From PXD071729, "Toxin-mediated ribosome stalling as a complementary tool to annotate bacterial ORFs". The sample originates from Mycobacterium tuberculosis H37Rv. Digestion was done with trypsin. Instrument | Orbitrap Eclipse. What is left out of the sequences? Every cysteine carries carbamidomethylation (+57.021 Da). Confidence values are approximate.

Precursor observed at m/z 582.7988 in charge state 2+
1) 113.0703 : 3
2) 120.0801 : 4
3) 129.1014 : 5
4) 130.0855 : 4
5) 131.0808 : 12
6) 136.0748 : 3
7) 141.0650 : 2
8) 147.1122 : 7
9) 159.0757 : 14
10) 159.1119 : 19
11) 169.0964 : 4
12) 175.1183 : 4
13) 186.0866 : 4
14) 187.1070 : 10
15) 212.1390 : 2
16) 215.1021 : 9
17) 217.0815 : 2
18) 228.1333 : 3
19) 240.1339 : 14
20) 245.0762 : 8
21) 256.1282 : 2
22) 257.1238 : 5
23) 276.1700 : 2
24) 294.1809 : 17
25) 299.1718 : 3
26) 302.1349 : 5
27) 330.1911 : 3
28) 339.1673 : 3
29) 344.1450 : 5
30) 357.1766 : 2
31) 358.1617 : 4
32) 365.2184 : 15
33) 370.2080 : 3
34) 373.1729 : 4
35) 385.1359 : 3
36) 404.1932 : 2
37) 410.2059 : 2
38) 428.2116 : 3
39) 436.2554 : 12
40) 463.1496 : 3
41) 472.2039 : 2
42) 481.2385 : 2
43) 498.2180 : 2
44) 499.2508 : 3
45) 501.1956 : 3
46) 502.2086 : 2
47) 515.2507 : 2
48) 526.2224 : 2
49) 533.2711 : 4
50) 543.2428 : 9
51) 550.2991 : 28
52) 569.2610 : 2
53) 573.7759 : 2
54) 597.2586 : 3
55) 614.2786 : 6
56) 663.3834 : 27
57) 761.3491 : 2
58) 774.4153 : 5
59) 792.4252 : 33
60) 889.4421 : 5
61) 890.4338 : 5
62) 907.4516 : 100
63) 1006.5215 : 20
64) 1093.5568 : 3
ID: ASVDEINAAFK [confident]
Formula: C51H81N13O18
Mass error: +0.7 ppm
Bond coverage: 10 of 10
Stretches of unproven order: none
Explained peaks: 147.11 -> y1, 294.18 -> y2, 365.22 -> y3, 436.26 -> y4, 550.30 -> y5, 663.38 -> y6, 792.43 -> y7, 907.45 -> y8, 1006.52 -> y9, 1093.56 -> y10, 159.08 -> b2, 373.17 -> b4, 129.10 -> y1-H2O, 130.09 -> y1-NH3, 276.17 -> y2-H2O, 533.27 -> y5-NH3, 774.42 -> y7-H2O, 889.44 -> y8-H2O, 890.43 -> y8-NH3, 141.07 -> b2-H2O, 240.13 -> b3-H2O, 131.08 -> a2, 159.11 -> int(SV-CO), 169.10 -> int(SV-H2O), 186.09 -> int(NA), 187.11 -> int(SV), 215.10 -> int(VD), 217.08 -> int(DE-CO), 228.13 -> int(IN), 245.08 -> int(DE), 257.12 -> int(NAA), 299.17 -> int(INA), 302.13 -> int(SVD), 339.17 -> int(EIN-H2O), 344.15 -> int(VDE), 357.18 -> int(EIN), 358.16 -> int(DEI), 370.21 -> int(INAA), 404.19 -> int(NAAF), 428.21 -> int(EINA), 472.20 -> int(DEIN), 120.08 -> imm. F